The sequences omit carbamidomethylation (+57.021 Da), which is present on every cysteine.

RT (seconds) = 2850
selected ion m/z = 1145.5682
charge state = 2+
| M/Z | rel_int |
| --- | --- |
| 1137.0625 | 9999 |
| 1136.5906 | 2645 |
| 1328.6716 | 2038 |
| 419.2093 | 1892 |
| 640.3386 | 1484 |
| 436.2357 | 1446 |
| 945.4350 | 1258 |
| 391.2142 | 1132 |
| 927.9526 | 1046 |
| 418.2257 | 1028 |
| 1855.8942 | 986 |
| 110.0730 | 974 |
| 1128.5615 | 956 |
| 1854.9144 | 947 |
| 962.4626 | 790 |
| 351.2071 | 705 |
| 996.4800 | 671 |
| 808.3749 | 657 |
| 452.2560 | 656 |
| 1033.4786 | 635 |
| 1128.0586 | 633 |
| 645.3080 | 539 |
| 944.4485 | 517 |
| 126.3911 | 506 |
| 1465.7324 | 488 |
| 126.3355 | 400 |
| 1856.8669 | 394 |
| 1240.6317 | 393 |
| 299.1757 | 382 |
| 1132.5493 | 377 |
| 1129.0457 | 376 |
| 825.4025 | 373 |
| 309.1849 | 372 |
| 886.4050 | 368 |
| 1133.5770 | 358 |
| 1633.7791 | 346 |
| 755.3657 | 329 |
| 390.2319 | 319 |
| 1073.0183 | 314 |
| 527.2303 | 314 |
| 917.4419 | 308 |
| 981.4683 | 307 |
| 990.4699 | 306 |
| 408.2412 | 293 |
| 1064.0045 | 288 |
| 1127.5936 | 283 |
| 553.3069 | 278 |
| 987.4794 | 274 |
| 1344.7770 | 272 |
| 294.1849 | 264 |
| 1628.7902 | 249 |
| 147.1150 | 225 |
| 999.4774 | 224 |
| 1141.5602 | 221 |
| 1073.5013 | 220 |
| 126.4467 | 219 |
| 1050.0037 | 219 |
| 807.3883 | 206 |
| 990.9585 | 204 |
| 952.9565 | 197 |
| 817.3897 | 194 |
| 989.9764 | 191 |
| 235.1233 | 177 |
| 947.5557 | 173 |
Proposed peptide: QGIHPEYHPVVFMDSTTGFK
Probability correct: 99%
Modifications: none
Formula: C105H152N26O30S
Theoretical neutral mass: 2289.0888 Da
Precursor error: +14.4 ppm
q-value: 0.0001
Source protein: Large ribosomal subunit protein bL31B (rpmE2, A0A2R7ZVL2)
Protein positions: 3-22
Precursor neutral mass: 2289.122 Da
Stretches of unproven order: Q1-I3, P5-E6, P9-V10
Fragment ions:
110.07: H immonium
147.12: y1
235.12: internal HP
294.18: y2
299.18: b3
351.21: y3
408.24: a4
418.23: b4-H2O
419.21: b4-NH3
436.24: b4
452.26: y4
527.23: internal HPEY
553.31: y5
640.34: y6
645.31: b6-NH3
755.37: y7
807.39: b7-H2O
808.37: b7-NH3
817.39: b14-NH3^2+
825.40: b7
886.41: y8
927.95: y16^2+
944.45: b8-H2O
945.44: b8-NH3
962.46: b8
987.48: y17-H2O^2+
989.98: b18-H2O^2+
990.47: b18-NH3^2+
996.48: y17^2+
1033.48: y9
1064.00: b19-NH3^2+
1073.02: y19-NH3^2+
1132.55: y10
1137.06: precursor-NH3^2+
1141.56: b10-NH3
1240.63: b11-NH3
1328.67: y12
1465.73: y13
1628.79: y14
1633.78: b14-NH3

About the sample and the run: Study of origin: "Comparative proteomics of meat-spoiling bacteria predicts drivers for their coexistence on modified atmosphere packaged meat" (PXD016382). Recorded for this sample: material: bacterial cells; medium: meat simulation medium; time: exponential growth phase. Digest: trypsin. These are HCD spectra acquired on Q Exactive HF-X.